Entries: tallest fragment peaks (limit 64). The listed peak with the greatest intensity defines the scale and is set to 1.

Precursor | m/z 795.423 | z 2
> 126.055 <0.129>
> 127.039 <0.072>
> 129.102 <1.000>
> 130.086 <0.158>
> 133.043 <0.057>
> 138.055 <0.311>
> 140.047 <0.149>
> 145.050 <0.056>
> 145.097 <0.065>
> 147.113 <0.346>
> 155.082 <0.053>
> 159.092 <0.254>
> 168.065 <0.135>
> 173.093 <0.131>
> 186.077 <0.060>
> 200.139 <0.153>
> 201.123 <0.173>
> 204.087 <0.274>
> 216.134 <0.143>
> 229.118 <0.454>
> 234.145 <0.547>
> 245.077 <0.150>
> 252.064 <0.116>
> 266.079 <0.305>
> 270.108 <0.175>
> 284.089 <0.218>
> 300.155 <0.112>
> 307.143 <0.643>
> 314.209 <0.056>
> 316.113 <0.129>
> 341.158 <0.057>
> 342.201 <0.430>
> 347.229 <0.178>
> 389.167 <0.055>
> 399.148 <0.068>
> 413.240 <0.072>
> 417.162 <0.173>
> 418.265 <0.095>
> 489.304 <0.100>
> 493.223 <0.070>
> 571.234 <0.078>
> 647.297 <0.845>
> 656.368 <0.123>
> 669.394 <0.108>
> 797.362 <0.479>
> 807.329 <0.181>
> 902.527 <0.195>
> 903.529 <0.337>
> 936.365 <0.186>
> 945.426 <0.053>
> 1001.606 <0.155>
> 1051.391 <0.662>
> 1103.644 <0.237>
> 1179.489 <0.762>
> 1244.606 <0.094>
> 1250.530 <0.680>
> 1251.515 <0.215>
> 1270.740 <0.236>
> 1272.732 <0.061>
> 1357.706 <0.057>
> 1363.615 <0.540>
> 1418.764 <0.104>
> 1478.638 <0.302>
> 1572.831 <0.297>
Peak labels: y1 at 147.113, y2 at 234.145, y3 at 347.229, y4 at 418.265, y5 at 489.304, y9 at 902.527, y10 at 1001.606, b2 at 173.093, b4 at 417.162, y1-18 at 129.102, y1-17 at 130.086, y2-18 at 216.134, b2-18 at 155.082, b3-18 at 270.108, b4-18 at 399.148, b6-18 at 571.234, b10-17^2+ at 493.223, a2 at 145.097, a4 at 389.167
Match: ATDEATVGKEVAAISK (0.99)
Formula: C67H116N18O26 | Share of listed intensity explained: 25% | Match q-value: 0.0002 | From protein: GTP cyclohydrolase 1 (NEMVEDRAFT_v1g199909, A7RNY6) | Position in protein: 13-28

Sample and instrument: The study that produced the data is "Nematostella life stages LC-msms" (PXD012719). Taxonomy: Nematostella vectensis. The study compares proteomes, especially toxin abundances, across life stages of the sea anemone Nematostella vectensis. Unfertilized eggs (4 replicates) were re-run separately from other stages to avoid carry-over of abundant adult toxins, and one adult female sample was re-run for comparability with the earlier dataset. The protease used was trypsin. Acquisition instrument: Q Exactive. Where isotope peaks gave a fragment's charge, it was converted to its singly charged m/z.